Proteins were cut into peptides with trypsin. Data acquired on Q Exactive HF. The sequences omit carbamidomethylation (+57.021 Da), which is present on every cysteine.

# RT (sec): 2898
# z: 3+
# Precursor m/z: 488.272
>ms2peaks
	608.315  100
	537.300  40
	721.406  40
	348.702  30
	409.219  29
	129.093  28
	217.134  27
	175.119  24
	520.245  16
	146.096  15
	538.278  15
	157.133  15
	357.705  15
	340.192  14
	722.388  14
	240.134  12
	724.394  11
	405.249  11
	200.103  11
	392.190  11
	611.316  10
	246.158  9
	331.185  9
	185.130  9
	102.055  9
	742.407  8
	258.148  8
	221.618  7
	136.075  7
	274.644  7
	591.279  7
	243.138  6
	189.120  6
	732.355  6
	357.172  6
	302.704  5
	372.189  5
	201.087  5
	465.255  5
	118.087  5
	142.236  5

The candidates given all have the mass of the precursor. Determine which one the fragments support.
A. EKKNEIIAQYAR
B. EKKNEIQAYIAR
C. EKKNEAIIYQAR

The answer is A.

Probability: 0.99
Fragment assignments: y1 175.12, y2 246.16, y3 409.22, y5 608.32, y6 721.41, b2 258.15, b6 742.41, y3-NH3 392.19, y4-NH3 520.25, y5-NH3 591.28, b2-H2O 240.13, b5-H2O 611.32, b6-H2O 724.39, a1 102.06, IA-CO internal 157.13, IA internal 185.13, AQ internal 200.10, KNE internal 372.19, imm. Y 136.08